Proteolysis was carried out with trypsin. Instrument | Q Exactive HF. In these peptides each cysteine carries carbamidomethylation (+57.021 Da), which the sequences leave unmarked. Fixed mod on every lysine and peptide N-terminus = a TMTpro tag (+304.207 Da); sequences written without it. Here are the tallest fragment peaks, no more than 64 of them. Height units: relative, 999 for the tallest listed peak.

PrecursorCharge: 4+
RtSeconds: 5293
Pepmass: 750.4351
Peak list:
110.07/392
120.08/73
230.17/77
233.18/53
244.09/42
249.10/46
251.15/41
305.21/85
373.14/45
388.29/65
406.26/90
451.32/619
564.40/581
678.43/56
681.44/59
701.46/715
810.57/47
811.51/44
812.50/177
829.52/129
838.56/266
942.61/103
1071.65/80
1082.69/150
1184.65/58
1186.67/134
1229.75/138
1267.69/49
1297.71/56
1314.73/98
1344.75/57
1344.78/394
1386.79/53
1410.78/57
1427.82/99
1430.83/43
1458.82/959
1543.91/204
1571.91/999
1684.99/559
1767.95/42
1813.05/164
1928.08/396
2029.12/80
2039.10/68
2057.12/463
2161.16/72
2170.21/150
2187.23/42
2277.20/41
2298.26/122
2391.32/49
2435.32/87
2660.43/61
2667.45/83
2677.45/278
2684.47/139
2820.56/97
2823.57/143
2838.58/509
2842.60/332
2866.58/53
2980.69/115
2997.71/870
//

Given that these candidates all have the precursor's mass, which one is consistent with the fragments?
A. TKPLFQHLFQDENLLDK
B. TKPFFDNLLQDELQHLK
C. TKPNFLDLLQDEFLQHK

TKPFFDNLLQDELQHLK, listed as B.

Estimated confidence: 99%
Peak identities: 110.07 [immonium H], 120.08 [immonium F], 244.09 [int QD], 251.15 [int HL], 305.21 [whole tag], 373.14 [int QDE], 406.26 [b1], 451.32 [y1], 564.40 [y2], 701.46 [y3], 810.57 [a2], 811.51 [y4-H2O], 812.50 [y4-NH3], 829.52 [y4], 838.56 [b2], 942.61 [y5], 1071.65 [y6], 1082.69 [b4], 1186.67 [y7], 1229.75 [b5], 1297.71 [y8-NH3], 1314.73 [y8], 1344.78 [b6], 1427.82 [y9], 1430.83 [a7], 1458.82 [b7], 1543.91 [a8], 1571.91 [b8], 1684.99 [b9], 1813.05 [b10], 1928.08 [b11], 2029.12 [a12], 2039.10 [b12-H2O], 2057.12 [b12], 2161.16 [y15], 2170.21 [b13], 2298.26 [b14], 2435.32 [b15]